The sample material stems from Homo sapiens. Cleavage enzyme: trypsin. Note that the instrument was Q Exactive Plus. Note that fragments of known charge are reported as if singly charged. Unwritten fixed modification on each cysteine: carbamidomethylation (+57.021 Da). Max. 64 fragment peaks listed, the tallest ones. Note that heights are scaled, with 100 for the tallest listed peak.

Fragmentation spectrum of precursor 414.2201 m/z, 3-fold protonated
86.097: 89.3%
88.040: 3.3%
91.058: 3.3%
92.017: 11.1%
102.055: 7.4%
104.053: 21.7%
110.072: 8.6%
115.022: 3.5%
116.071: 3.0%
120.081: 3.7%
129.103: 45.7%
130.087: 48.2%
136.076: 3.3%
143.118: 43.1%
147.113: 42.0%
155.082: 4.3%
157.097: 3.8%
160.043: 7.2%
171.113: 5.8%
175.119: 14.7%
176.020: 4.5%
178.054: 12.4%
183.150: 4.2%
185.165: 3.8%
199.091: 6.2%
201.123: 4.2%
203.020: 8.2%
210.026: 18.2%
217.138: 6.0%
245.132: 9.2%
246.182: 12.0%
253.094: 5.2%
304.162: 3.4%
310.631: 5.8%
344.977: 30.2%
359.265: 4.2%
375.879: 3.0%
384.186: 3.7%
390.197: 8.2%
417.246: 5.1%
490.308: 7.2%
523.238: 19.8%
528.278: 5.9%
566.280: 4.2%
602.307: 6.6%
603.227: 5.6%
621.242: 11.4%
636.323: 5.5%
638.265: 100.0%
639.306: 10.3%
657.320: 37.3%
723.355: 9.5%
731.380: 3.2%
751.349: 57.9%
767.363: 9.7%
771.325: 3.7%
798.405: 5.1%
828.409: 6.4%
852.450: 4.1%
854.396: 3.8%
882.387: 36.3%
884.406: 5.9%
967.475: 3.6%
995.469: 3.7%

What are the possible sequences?
- DHRNDIMLVK | 0.99

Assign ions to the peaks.
147.113 = y1, 246.182 = y2, 359.265 = y3, 490.308 = y4, 375.879 = y9^3, 253.094 = b2, 523.238 = b4, 638.265 = b5, 751.349 = b6, 882.387 = b7, 995.469 = b8, 129.103 = y1-18, 130.087 = y1-17, 621.242 = b5-17, 310.631 = b5-18^2, 88.040 = a1, 723.355 = a6, 854.396 = a7, 967.475 = a8, 217.138 = int IM-28, 245.132 = int IM, 86.097 = immonium L/I, 104.053 = immonium M, 110.072 = immonium H